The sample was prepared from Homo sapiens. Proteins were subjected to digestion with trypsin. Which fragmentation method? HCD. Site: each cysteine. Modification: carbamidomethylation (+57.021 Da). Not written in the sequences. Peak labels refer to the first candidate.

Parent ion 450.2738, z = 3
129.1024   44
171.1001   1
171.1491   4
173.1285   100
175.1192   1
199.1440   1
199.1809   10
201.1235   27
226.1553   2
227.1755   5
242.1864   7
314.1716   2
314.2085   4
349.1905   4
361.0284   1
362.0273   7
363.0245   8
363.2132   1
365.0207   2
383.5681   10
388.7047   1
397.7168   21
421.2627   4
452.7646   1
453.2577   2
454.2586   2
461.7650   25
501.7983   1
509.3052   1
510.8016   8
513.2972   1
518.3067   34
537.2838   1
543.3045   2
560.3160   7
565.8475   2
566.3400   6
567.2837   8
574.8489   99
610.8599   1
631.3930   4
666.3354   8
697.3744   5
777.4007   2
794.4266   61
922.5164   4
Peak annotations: 129.10 y1-H2O, 173.13 a2, 199.18 int. LL-CO, 201.12 b2, 226.16 int. KP, 227.18 int. LL, 242.19 int. LK, 314.21 b3, 349.19 y5 2+, 363.21 int. KPH, 383.57 y9 3+, 397.72 y6 2+, 421.26 y10 3+, 461.77 y7 2+, 509.31 y8-H2O 2+, 518.31 y8 2+, 560.32 y4, 565.85 y9-H2O 2+, 566.34 y9-NH3 2+, 574.85 y9 2+, 631.39 y10 2+, 697.37 y5, 777.40 y6-NH3, 794.43 y6, 922.52 y7
Candidates:
#1 SLLLKPHQREK	very strong, 99%
Chemical formula: C60H105N19O16
Precursor error: +0.7 ppm
Share of listed intensity explained: 88%
Bond coverage: 7 of 10
Source protein: Serine/threonine-protein kinase PLK1 (PLK1, P53350)
Organism: Homo sapiens
Order taken from the database: Q8-K11